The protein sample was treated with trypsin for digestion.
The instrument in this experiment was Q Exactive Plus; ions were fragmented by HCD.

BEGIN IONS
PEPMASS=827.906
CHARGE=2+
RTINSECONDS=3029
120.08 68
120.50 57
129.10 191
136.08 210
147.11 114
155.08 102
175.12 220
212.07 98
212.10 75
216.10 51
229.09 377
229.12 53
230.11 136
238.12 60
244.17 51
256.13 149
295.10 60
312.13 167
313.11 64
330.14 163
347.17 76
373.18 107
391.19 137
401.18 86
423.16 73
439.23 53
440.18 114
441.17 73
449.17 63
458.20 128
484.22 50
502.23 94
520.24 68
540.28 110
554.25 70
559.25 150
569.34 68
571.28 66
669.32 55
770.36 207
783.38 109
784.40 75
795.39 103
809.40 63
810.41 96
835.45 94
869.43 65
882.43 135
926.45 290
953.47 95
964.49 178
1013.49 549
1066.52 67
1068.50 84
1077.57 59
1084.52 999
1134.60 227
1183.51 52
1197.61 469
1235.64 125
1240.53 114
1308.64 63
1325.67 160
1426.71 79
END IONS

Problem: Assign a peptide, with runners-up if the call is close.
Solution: NNTQIASGVTETTYR 0.99

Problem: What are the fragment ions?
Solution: Y immonium 136.08, y1 175.12, b2-17 212.07, int TQ-18 212.10, int NT 216.10, b2 229.09, int TQ 230.11, b3-18 312.13, b3-17 313.11, b3 330.14, y3 439.23, b4-18 440.18, b4-17 441.17, b4 458.20, y4 540.28, b5-17 554.25, b5 571.28, y5 669.32, y6 770.36, y7 869.43, y8 926.45, y9 1013.49, y10-18 1066.52, y10 1084.52, y11 1197.61, y12-17 1308.64, y12 1325.67, y13 1426.71

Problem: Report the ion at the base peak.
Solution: The ion y10 accounts for m/z 1084.52: the last 10 residues (ASGVTETTYR), charge 1+.

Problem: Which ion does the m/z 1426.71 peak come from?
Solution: The peak at m/z 1426.71 comes from y13, that is, the last 13 residues (TQIASGVTETTYR), charge 1+.